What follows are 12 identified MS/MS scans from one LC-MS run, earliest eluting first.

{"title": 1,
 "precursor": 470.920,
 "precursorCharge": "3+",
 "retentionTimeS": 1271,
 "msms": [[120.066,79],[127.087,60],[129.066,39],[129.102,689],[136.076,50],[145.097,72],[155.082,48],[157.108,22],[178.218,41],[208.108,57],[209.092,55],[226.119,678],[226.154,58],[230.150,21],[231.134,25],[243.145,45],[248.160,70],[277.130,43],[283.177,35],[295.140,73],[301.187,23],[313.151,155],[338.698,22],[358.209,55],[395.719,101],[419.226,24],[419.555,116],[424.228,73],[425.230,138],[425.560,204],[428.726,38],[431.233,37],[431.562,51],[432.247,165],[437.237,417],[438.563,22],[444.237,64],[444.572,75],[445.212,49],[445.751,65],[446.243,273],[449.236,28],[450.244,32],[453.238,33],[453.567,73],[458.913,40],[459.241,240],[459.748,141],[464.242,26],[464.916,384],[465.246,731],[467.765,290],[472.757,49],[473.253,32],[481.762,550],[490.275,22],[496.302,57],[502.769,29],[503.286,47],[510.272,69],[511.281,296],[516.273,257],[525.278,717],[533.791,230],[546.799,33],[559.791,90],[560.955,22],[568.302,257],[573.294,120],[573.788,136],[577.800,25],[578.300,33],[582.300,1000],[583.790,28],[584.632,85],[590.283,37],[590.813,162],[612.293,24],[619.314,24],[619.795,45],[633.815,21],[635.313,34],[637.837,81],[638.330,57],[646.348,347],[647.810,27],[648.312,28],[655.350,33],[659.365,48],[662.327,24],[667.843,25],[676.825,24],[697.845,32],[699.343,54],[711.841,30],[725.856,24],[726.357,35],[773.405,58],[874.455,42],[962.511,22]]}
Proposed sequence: RRLSYNTASNKT [99%]
Mods: none | Calculated mass: 1409.7375 Da
Assigned peaks:
ion	m/z
y(1)	120.07
Y immonium	136.08
b(2)++	157.11
y(2)-H2O	230.15
y(2)-NH3	231.13
internal-NK	243.15
y(2)	248.16
b(5)++	338.70
b(6)++	395.72
b(7)-H2O++	437.24
b(7)++	446.24
y(4)	449.24
precursor-H2O+++	464.92
precursor-NH3+++	465.25
b(8)-H2O++	472.76
b(8)-NH3++	473.25
b(8)++	481.76
b(4)-NH3	496.30
b(9)-H2O++	516.27
b(9)++	525.28
b(10)-H2O++	573.29
b(10)-NH3++	573.79
b(10)++	582.30
y(11)-NH3++	619.31
b(11)-NH3++	637.84
b(11)++	646.35
b(5)-NH3	659.37
b(6)-NH3	773.41
b(7)-NH3	874.46
b(8)	962.51

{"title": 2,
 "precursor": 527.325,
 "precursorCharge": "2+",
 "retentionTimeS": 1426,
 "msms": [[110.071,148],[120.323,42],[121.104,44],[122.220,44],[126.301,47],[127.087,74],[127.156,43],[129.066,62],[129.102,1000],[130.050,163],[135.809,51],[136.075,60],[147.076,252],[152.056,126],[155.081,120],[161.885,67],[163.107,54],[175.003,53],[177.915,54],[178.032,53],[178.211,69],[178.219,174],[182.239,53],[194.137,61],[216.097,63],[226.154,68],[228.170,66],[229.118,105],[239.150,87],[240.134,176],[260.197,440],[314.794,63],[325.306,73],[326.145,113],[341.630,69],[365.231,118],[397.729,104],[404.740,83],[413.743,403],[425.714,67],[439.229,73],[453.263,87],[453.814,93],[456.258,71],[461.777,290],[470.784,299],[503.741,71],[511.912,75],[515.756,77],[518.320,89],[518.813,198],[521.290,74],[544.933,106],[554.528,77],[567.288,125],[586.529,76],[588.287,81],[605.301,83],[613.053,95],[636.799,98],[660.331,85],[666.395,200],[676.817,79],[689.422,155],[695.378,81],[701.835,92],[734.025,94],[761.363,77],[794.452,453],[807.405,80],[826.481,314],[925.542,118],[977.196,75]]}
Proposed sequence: KVHSTIQKI [99%]
Mods: none | Calculated mass: 1052.6342 Da
Assigned peaks:
ion	m/z
H immonium	110.07
b(2)	228.17
y(2)	260.20
internal-HST	326.15
b(3)	365.23
b(7)++	397.73
y(7)-H2O++	404.74
y(7)++	413.74
internal-HSTI	439.23
b(8)-NH3++	453.26
b(8)++	461.78
precursor-H2O++	518.32
precursor-NH3++	518.81
b(6)	666.40
y(6)	689.42
b(7)	794.45
y(7)	826.48
y(8)	925.54

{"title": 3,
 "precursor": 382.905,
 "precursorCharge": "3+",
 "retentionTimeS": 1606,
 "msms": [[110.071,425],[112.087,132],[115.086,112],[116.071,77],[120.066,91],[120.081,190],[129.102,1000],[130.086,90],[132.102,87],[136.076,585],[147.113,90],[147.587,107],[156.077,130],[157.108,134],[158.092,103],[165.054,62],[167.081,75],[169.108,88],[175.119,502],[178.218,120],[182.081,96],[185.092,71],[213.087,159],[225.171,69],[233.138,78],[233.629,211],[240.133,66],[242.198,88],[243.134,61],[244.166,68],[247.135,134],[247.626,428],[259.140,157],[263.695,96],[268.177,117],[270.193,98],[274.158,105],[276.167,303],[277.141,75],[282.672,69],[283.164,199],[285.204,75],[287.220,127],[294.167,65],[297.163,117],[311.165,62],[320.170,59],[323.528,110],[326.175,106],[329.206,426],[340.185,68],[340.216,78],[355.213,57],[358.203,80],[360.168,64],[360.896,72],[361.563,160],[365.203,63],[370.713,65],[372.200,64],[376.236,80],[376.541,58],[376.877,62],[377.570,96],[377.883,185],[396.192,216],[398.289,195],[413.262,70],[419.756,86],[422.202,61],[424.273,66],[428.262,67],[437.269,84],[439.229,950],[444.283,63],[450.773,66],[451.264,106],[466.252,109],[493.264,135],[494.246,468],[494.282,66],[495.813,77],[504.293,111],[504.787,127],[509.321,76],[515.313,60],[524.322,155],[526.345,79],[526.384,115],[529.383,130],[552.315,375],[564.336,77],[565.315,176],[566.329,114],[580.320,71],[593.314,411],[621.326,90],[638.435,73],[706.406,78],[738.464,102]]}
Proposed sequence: RIKKPDYKV [90%]
Mods: none | Calculated mass: 1145.6921 Da
Assigned peaks:
ion	m/z
R-NH3 immonium	112.09
Y immonium	136.08
a(2)	242.20
b(4)++	263.70
b(2)	270.19
y(5)++	311.17
b(3)	398.29
b(7)++	451.26
b(8)++	515.31
b(4)	526.38
y(5)	621.33
b(6)	738.46

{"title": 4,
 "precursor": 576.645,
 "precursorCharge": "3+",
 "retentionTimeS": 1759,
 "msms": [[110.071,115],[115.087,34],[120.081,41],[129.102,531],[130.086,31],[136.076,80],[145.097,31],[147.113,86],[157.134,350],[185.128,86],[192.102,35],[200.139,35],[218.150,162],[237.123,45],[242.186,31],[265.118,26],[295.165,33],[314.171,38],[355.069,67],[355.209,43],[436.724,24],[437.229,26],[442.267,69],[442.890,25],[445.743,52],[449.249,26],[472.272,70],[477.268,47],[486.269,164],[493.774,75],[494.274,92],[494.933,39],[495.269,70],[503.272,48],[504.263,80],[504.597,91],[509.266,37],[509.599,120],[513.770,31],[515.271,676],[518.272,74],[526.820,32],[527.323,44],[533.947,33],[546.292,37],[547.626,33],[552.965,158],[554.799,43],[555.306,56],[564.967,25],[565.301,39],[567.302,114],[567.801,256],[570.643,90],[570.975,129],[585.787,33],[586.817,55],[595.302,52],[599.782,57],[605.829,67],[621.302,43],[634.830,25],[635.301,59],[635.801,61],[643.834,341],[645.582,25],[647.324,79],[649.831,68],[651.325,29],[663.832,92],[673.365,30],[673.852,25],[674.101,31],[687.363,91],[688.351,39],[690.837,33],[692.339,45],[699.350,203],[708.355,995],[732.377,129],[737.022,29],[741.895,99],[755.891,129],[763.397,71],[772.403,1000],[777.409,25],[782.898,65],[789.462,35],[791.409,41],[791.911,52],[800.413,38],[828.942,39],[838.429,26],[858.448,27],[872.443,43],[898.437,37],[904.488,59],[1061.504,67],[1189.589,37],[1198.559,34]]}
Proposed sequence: ALKENGGARLAEYHAK [99%]
Mods: none | Calculated mass: 1726.9115 Da
Assigned peaks:
ion	m/z
H immonium	110.07
y(1)-H2O	129.10
y(1)-NH3	130.09
Y immonium	136.08
y(1)	147.11
a(2)	157.13
b(2)	185.13
y(2)-H2O	200.14
y(2)	218.15
internal-LK	242.19
internal-LAE	314.17
y(3)	355.21
b(4)	442.27
b(9)++	449.25
y(8)++	494.27
y(14)+++	515.27
y(4)	518.27
y(15)+++	552.97
precursor-H2O+++	570.64
precursor-NH3+++	570.98
y(11)++	586.82
b(12)++	605.83
y(12)-H2O++	634.83
y(12)++	643.83
b(13)++	687.36
y(13)-H2O++	699.35
y(13)++	708.36
b(14)++	755.89
y(14)-H2O++	763.40
y(14)++	772.40
b(15)-NH3++	782.90
b(15)++	791.41
b(15)++ iso1	791.91
y(15)++	828.94

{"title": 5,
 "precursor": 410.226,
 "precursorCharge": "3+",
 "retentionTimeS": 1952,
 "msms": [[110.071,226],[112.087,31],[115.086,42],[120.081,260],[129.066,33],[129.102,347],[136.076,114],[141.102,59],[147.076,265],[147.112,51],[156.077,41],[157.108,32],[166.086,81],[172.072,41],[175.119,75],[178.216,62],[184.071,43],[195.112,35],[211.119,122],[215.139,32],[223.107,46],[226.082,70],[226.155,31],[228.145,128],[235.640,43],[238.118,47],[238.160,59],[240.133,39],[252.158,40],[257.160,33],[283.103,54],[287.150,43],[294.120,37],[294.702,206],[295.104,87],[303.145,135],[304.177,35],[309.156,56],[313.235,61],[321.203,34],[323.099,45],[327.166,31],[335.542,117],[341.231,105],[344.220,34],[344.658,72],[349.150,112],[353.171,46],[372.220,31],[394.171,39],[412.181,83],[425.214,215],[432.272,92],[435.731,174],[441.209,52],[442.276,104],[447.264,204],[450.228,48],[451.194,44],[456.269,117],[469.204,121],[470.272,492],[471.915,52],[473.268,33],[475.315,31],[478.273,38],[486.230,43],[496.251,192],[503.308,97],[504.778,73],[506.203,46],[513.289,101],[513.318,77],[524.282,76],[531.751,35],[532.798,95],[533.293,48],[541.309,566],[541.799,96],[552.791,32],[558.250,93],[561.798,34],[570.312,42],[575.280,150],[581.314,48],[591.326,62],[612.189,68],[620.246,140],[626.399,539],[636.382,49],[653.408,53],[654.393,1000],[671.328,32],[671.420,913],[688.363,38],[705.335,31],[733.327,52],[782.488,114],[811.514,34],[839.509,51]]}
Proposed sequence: ARLEALKENGGA [99%]
Mods: none | Calculated mass: 1227.6571 Da
Assigned peaks:
ion	m/z
R-NH3 immonium	112.09
y(2)-H2O	129.07
y(2)	147.08
b(2)-NH3	211.12
b(2)	228.15
b(4)++	235.64
a(3)	313.24
b(3)	341.23
a(4)	442.28
b(8)-H2O++	447.26
b(8)++	456.27
b(4)	470.27
b(9)-NH3++	504.78
b(9)++	513.29
a(5)	513.32
b(5)-NH3	524.28
b(10)-H2O++	532.80
b(10)-NH3++	533.29
b(5)	541.31
b(10)++	541.80
y(6)-NH3	558.25
b(11)-NH3++	561.80
b(11)++	570.31
y(6)	575.28
a(6)	626.40
b(6)-H2O	636.38
b(6)	654.39
y(7)	688.36
b(7)	782.49

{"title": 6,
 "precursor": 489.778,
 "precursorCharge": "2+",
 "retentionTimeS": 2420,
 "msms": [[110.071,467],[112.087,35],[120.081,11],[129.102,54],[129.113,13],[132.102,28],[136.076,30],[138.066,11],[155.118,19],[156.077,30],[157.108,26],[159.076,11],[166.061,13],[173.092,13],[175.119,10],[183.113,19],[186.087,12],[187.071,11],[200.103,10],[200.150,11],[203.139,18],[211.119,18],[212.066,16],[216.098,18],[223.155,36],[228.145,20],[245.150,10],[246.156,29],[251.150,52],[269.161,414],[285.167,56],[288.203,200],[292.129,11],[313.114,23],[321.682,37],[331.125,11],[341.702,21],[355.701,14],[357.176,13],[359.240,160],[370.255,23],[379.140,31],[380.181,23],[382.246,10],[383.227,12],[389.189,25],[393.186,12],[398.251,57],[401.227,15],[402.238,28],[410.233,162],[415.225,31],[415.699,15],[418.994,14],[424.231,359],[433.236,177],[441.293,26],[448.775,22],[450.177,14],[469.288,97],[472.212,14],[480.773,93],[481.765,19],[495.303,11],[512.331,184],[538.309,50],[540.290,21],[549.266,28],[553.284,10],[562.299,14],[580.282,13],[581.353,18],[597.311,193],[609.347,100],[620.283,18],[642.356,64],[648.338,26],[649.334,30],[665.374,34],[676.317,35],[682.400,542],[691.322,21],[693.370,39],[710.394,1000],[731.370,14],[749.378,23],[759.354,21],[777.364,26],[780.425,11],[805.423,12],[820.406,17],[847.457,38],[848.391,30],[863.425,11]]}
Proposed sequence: RQGPTGIHI [98%]
Mods: none | Calculated mass: 977.5407 Da
Assigned peaks:
ion	m/z
H immonium	110.07
R-NH3 immonium	112.09
a(1)	129.11
y(1)	132.10
internal-TG	159.08
internal-QG	186.09
b(4)-H2O++	211.12
y(2)-H2O	251.15
y(2)	269.16
b(2)	285.17
b(7)++	355.70
y(3)	382.25
b(8)-H2O++	415.23
b(8)++	424.23
precursor-H2O++	480.77
b(5)	540.29
b(6)-NH3	580.28
b(6)	597.31
a(7)	682.40
b(7)-NH3	693.37
b(7)	710.39
y(8)-NH3	805.42
b(8)	847.46

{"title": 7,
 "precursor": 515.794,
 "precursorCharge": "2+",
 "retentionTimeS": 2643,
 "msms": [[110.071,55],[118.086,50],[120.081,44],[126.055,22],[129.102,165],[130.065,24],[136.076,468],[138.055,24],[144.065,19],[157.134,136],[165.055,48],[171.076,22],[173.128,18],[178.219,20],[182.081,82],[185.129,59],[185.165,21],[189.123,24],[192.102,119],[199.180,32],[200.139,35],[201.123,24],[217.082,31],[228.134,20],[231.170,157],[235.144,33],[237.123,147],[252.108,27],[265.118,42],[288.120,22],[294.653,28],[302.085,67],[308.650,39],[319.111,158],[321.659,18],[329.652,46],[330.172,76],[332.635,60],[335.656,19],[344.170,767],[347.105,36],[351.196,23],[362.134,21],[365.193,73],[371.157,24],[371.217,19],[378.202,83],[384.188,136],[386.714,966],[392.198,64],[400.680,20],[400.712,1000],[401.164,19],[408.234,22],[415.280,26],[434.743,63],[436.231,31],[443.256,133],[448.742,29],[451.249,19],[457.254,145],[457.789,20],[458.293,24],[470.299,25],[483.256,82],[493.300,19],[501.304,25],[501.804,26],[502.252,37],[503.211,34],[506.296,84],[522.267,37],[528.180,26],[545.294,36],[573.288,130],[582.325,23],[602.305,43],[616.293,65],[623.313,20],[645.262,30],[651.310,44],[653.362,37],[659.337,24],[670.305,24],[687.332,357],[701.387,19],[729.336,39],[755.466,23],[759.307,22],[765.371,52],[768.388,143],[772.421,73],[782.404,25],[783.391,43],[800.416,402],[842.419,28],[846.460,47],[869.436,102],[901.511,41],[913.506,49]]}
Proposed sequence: ALNHHNLLV [99%]
Mods: none | Calculated mass: 1029.5720 Da
Assigned peaks:
ion	m/z
H immonium	110.07
y(1)	118.09
a(2)	157.13
b(2)	185.13
internal-LN-CO	200.14
internal-LN	228.13
y(2)	231.17
internal-NH	252.11
b(6)-NH3++	335.66
b(6)++	344.17
internal-LNH	365.19
b(7)-NH3++	392.20
b(7)++	400.71
a(4)	408.23
b(4)	436.23
b(8)-NH3++	448.74
b(8)++	457.25
y(4)	458.29
internal-LNHH	502.25
internal-NHHN	503.21
a(5)	545.29
b(5)	573.29
a(6)	659.34
b(6)-NH3	670.31
b(6)	687.33
a(7)	772.42
b(7)-H2O	782.40
b(7)-NH3	783.39
b(7)	800.42
y(7)	846.46
b(8)	913.51
Apparently also in the isolation window: YTDAVVHEV (2+), giving b(2) 265.12, y(3) 384.19, y(4) 483.26, y(5) 582.33, y(6) 653.36, y(7) 768.39, y(8) 869.44

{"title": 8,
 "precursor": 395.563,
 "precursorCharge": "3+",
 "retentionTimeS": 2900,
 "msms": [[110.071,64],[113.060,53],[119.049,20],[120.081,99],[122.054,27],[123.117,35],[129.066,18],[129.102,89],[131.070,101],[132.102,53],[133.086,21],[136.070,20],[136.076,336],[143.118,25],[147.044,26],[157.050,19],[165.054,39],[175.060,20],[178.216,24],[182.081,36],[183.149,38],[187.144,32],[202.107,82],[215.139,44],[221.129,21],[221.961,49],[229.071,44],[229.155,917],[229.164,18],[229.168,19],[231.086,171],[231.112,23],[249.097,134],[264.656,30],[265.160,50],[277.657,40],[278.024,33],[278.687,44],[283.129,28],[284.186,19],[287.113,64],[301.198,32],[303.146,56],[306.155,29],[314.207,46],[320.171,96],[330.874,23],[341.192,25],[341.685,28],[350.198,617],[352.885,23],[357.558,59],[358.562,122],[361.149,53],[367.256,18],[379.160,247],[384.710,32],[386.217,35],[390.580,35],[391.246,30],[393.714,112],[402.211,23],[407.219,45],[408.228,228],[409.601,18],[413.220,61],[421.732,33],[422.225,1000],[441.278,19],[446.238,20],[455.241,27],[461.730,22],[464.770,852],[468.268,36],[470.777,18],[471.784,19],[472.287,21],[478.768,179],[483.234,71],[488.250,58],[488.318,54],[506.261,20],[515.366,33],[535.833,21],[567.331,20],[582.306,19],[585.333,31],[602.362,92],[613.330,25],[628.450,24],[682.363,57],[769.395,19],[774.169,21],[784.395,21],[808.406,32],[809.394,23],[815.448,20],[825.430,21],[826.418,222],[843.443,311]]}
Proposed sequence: RRTAVDSGIPL [99%]
Mods: none | Calculated mass: 1183.6673 Da
Assigned peaks:
ion	m/z
y(1)	132.10
y(2)	229.16
b(6)-H2O++	341.19
b(6)-NH3++	341.69
b(6)++	350.20
b(7)-H2O++	384.71
b(7)++	393.71
b(8)-H2O++	413.22
b(8)++	422.23
b(4)-NH3	468.27
b(9)++	478.77
b(5)-NH3	567.33
b(6)-NH3	682.36
b(7)-NH3	769.40
a(8)	815.45
b(8)-H2O	825.43
b(8)-NH3	826.42
b(8)	843.44

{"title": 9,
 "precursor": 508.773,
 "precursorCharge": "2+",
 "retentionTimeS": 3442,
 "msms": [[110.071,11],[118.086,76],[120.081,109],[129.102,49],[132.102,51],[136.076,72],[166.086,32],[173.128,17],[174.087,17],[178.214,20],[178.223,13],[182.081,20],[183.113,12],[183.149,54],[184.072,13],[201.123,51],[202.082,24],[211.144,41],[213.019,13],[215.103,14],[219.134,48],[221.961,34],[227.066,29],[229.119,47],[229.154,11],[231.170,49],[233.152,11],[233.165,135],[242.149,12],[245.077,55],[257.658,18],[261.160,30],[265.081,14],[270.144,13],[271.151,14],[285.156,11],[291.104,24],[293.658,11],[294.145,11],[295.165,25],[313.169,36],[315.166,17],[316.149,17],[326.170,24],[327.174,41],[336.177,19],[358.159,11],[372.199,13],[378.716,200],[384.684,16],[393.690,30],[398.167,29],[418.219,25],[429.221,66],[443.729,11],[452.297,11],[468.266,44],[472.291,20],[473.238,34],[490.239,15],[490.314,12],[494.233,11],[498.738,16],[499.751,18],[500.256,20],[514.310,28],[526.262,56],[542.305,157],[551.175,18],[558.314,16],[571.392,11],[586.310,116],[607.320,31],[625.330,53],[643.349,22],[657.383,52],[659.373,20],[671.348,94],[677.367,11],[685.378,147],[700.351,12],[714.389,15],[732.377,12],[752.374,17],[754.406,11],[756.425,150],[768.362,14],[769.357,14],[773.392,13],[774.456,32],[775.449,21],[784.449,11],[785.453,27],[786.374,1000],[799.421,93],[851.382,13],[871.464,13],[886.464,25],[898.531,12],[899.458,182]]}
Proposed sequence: RQSGIEDLV [99%]
Mods: none | Calculated mass: 1015.5298 Da
Assigned peaks:
ion	m/z
y(1)	118.09
y(2)	231.17
b(6)-H2O++	327.17
b(6)++	336.18
internal-IED	358.16
b(3)	372.20
b(7)-H2O++	384.68
b(7)++	393.69
b(4)	429.22
precursor-NH3++	500.26
a(5)	514.31
b(5)	542.31
a(6)	643.35
b(6)	671.35
y(7)	732.38
b(7)-H2O	768.36
b(7)	786.37
a(8)	871.46
b(8)	899.46

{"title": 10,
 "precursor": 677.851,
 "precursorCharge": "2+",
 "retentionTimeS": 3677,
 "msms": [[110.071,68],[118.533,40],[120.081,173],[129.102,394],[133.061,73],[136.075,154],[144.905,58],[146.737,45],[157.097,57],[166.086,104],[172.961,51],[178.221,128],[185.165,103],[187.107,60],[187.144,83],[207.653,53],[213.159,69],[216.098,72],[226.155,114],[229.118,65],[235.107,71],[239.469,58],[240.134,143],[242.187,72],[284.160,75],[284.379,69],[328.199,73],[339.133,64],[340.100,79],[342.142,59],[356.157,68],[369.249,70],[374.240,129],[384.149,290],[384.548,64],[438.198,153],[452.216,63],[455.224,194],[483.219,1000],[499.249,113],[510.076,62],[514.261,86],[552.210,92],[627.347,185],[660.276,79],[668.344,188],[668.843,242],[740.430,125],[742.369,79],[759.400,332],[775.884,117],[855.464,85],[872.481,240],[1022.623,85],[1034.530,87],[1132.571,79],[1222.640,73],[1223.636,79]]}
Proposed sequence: (pyro)-QSANVLGEAQKLN [90%]
Mods: cyclisation to pyroglutamate on the N-terminus | Calculated mass: 1353.6888 Da
Assigned peaks:
ion	m/z
y(1)	133.06
y(2)-NH3	229.12
internal-AQK	328.20
a(4)	356.16
y(3)	374.24
b(4)	384.15
a(5)	455.22
b(5)	483.22
precursor-H2O++	668.84
y(7)-NH3	742.37
y(7)	759.40
y(8)-NH3	855.46
y(8)	872.48
b(12)	1222.64
b(12) iso1	1223.64

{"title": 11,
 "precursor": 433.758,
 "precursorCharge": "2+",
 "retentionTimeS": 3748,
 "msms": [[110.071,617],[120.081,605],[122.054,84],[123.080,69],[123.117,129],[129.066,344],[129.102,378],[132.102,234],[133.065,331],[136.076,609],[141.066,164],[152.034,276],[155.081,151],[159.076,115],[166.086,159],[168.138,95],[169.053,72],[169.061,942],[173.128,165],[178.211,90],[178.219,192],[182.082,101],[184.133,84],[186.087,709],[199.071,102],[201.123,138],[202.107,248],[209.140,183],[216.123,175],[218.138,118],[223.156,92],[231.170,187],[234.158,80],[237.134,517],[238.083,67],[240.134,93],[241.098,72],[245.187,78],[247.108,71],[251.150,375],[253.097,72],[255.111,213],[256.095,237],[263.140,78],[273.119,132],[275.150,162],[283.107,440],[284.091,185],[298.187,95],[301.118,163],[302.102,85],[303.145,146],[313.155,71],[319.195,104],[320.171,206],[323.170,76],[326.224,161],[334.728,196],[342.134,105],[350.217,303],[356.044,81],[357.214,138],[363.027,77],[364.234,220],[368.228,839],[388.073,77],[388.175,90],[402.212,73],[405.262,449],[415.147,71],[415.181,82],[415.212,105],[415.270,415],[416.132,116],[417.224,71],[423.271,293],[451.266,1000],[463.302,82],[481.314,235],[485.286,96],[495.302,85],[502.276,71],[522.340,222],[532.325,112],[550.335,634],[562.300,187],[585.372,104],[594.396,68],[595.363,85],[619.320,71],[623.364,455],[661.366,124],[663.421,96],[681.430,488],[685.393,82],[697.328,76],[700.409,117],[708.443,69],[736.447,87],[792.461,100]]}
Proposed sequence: GQSLIHVI [99%]
Mods: none | Calculated mass: 865.5022 Da
Assigned peaks:
ion	m/z
H immonium	110.07
y(1)	132.10
b(2)-NH3	169.06
b(2)	186.09
y(2)	231.17
b(3)-H2O	255.11
b(3)-NH3	256.10
b(3)	273.12
y(3)-H2O	350.22
internal-LIH	364.23
y(3)	368.23
internal-SLIH	451.27
y(4)-H2O	463.30
y(4)	481.31
y(5)	594.40
b(6)-NH3	619.32
y(6)-H2O	663.42
y(6)	681.43
y(7)-NH3	792.46

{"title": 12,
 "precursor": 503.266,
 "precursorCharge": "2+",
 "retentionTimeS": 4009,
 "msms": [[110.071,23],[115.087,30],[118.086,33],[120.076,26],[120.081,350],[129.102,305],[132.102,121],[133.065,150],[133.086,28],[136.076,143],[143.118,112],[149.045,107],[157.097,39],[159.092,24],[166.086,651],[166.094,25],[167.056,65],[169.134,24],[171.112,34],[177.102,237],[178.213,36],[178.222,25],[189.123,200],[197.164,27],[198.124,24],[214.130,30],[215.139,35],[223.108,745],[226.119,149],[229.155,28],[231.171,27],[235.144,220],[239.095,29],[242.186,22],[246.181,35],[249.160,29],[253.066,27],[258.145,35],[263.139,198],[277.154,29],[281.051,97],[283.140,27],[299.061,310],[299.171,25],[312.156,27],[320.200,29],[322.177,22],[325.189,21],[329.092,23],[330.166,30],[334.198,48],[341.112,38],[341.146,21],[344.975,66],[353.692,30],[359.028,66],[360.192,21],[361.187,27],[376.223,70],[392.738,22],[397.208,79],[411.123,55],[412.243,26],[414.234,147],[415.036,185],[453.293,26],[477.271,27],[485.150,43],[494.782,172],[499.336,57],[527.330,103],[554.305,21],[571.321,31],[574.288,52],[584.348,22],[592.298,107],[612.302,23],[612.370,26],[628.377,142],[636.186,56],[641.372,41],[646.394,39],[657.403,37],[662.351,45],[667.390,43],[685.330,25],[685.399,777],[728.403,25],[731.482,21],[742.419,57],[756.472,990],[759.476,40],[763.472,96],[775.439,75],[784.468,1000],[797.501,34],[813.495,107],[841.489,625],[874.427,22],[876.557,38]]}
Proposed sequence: VYLTDPQGL [90%]
Mods: none | Calculated mass: 1004.5179 Da
Assigned peaks:
ion	m/z
y(1)	132.10
Y immonium	136.08
y(2)-H2O	171.11
y(2)	189.12
a(2)	235.14
b(2)	263.14
y(3)-H2O	299.17
b(3)	376.22
y(4)-NH3	397.21
y(4)	414.23
b(4)	477.27
b(5)-H2O	574.29
b(5)	592.30
y(6)-H2O	612.30
b(8)	874.43

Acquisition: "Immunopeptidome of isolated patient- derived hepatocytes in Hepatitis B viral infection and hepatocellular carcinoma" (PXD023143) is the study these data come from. The sample originates from Homo sapiens. HLA-I immunoprecipitation from isolated hepatocytes; peptides eluted with 0.15% TFA, 10 kDa filtered, C18/HLB desalted; nanoLC (50 cm C18, 2 h gradient) on Orbitrap Fusion Lumos, positive mode, DDA with HCD fragmentation. Recorded for this sample: extract: HLA-I bound peptides (immunoprecipitation). Digestion protocol: none (no protease). MS instrument: Orbitrap Fusion Lumos | fragmentation: HCD.